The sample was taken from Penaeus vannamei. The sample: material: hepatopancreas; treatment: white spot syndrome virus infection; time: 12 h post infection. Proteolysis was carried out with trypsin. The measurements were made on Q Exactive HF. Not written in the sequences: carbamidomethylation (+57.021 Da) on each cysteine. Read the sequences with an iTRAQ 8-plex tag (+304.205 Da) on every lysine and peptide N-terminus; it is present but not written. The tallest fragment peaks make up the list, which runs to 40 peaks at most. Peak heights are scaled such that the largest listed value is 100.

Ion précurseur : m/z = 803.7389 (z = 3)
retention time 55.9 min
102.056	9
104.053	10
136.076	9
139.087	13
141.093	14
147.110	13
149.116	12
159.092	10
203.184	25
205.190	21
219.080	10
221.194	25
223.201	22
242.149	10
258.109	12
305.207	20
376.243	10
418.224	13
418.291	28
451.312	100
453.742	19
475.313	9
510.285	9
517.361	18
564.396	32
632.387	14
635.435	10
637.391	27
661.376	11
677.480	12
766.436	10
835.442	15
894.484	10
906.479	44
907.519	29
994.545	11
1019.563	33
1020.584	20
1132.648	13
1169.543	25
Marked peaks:
  102.056 E immonium
  159.092 W immonium
  418.291 b1
  451.312 y1
  517.361 b2
  632.387 b3
  637.391 y2
  766.436 y3
  894.484 b5
  994.545 y5
  1169.543 b7
Ranking:
#1 IVDFDCDFVDLEWK - 0.90
Calculated mass: 2408.2184 Da | Neutral mass: 2408.195 Da